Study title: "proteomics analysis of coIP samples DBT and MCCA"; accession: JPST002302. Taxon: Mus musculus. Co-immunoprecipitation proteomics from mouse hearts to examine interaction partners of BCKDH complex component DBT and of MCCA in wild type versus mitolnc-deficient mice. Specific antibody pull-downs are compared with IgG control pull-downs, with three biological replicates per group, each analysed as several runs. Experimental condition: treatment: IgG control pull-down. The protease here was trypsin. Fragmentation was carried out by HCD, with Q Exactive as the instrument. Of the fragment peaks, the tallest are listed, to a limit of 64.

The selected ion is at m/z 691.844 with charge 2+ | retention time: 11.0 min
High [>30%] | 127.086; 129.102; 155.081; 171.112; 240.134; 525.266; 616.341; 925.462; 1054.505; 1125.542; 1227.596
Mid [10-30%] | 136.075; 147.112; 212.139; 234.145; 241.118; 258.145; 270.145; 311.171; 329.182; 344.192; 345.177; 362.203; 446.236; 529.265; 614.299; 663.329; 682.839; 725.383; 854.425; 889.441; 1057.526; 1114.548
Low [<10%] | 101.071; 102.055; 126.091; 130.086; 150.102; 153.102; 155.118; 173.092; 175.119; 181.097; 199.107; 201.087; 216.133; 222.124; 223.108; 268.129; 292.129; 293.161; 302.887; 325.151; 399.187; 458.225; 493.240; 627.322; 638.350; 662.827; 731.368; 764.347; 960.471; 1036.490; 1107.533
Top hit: (+42.01)-SKAEAESLYQSK (prob. 75%); SK(+42.01)AEAESLYQSK (prob. 25%)
Protein match: Keratin, type II cytoskeletal 1 (KRT1, P04264); Protein's organism: Homo sapiens; Neutral mass: 1381.673 Da
Labelled peaks, taking the likeliest candidate: 147.11 [y1] | 234.15 [y2] | 362.20 [y3] | 525.27 [y4] | 638.35 [y5] | 725.38 [y6] | 854.43 [y7] | 925.46 [y8] | 1054.51 [y9] | 1125.54 [y10] | 627.32 [y11 2+] | 258.15 [b2] | 329.18 [b3] | 458.23 [b4] | 529.27 [b5] | 129.10 [y1-H2O] | 130.09 [y1-NH3] | 216.13 [y2-H2O] | 344.19 [y3-H2O] | 345.18 [y3-NH3] | 1036.49 [y9-H2O] | 1107.53 [y10-H2O] | 240.13 [b2-H2O] | 241.12 [b2-NH3] | 311.17 [b3-H2O] | 102.06 [a1] | 682.84 [precursor-H2O 2+] | 173.09 [int. AE-CO] | 201.09 [int. AE] | 292.13 [int. YQ] | 101.07 [imm Q] | 136.08 [imm Y]